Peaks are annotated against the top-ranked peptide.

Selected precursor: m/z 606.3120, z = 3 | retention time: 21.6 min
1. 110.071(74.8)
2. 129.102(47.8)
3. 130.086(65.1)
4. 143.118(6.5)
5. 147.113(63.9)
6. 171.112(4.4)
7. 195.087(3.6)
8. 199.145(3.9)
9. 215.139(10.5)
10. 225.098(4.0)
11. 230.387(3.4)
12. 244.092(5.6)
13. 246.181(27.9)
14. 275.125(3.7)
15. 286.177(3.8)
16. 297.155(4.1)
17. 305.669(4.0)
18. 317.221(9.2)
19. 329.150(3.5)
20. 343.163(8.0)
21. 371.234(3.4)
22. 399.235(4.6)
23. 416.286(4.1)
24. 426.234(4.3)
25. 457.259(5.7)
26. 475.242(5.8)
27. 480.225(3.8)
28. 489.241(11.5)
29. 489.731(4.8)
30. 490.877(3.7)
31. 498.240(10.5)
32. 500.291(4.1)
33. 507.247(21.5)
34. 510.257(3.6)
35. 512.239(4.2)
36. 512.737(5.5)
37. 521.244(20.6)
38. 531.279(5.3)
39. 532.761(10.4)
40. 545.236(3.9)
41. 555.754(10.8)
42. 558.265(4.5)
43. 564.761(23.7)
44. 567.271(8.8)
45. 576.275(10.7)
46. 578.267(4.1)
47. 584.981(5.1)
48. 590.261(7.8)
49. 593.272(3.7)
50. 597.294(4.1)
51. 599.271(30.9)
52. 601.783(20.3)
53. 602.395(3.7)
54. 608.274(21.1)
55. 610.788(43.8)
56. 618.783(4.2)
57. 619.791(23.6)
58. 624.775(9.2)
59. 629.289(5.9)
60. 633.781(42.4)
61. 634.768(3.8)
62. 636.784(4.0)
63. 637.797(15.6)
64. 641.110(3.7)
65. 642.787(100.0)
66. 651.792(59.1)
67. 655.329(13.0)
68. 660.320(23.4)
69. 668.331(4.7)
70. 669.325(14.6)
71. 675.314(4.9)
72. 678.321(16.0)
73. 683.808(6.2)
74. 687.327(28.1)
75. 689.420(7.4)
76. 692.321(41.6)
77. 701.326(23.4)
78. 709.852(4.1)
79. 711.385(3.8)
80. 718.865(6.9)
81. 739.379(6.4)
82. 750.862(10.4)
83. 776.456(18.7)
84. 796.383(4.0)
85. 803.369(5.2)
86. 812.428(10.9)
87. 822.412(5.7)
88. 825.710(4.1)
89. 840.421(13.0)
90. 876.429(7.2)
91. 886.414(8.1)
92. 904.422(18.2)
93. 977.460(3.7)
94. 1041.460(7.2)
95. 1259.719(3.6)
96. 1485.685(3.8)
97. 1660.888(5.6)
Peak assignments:
imm(H) 110.071
y1-H2O 129.102
y1-NH3 130.086
int VA-CO 143.118
y1 147.113
int VA 171.112
int VV 199.145
a2 215.139
int HS 225.098
y2 246.181
int SVV 286.177
y3 317.221
b3 399.235
y4 416.286
y9(2+) 457.259
b8-H2O(2+) 512.239
b8(2+) 521.244
b9-H2O(2+) 555.754
b9(2+) 564.761
p-CH4SO(3+) 584.981
b10-H2O(2+) 599.271
y6 602.395
b10(2+) 608.274
b11-H2O(2+) 642.787
b11(2+) 651.792
b5 675.314
y7 689.420
b12-H2O(2+) 692.321
b12(2+) 701.326
y13(2+) 709.852
b6-CH4SO 739.379
b13(2+) 750.862
y8 776.456
b6 803.369
b7-CH4SO 840.421
a7 876.429
b7-H2O 886.414
b7 904.422
Best hit: EIREM[+15.9949]QTHSSSVVAVK
Certainty: 99%
Modified residues: oxidation on M5
Chemical formula: C75H129N23O27S
Calculated mass: 1815.9149 Da
Bond coverage: 12 of 15
Observed mass: 1815.914 Da
Residues the ladder does not order: E1-R3, E4-M5

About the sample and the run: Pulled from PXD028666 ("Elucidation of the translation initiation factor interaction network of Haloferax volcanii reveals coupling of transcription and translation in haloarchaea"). The sample was taken from Haloferax volcanii. Experimental condition: material: cytoplasmic extract, nickel affinity eluate; extract: His6-tag co-affinity isolation, tryptic digest. Proteolysis was carried out with trypsin. Acquired on LTQ Orbitrap Velos with HCD.